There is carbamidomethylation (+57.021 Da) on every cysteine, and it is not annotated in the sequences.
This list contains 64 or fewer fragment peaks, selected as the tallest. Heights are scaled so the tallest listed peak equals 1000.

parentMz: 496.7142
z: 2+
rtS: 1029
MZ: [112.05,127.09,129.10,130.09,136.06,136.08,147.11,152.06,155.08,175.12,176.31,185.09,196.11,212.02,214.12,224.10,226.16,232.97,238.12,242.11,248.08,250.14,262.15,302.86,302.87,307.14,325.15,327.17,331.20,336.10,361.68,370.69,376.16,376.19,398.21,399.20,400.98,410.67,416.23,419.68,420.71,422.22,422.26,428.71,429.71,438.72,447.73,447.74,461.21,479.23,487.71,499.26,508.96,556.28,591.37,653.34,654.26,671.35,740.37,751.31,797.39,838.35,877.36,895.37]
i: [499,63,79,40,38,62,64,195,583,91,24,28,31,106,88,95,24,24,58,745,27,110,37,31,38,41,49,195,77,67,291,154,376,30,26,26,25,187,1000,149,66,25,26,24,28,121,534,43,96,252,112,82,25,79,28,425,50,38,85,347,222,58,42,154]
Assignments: {"175.12": "y1 +R", "262.15": "y2 +S", "416.23": "y4 +PG", "654.26": "y6 +GT[Phospho]", "751.31": "y7 +P", "376.16": "y7++", "838.35": "y8 +S", "419.68": "y8++", "895.37": "y9 +G", "155.08": "b2 +PG", "242.11": "b3 +S", "398.21": "y4-H2O", "399.20": "y4-NH3", "499.26": "y5-H3PO4", "250.14": "y5-H3PO4++", "556.28": "y6-H3PO4", "653.34": "y7-H3PO4", "327.17": "y7-H3PO4++", "740.37": "y8-H3PO4", "370.69": "y8-H3PO4++", "410.67": "y8-H2O++", "797.39": "y9-H3PO4", "877.36": "y9-H2O", "224.10": "b3-H2O", "479.23": "b6-H3PO4", "127.09": "a2", "214.12": "a3", "447.73": "precursor-H3PO4++", "487.71": "precursor-H2O++", "185.09": "internal-SP", "336.10": "internal-PGT[Phospho]"}
Possible peptides:
  PGSPGT[Phospho]PGSR (0.99)
Elemental formula: C37H62N13O17P
Precursor mass error: +1.4 ppm
Cleavages seen: 7 of 9
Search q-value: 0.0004
From protein: Microtubule-associated protein tau (MAPT, P10636)
Protein positions: 517-526
Specificity: one end was not made by the enzyme
Stretches of unproven order: G5-T6, P7-G8

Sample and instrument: Sample origin: Homo sapiens. Experimental condition: material: brain tissue, entorhinal cortex; clinical group: Alzheimer's disease (Braak stage III-IV); extract: Fe(III)-IMAC phosphopeptide enrichment. enzyme=trypsin. Instrument used: Q Exactive HF. Fragmentation used: HCD.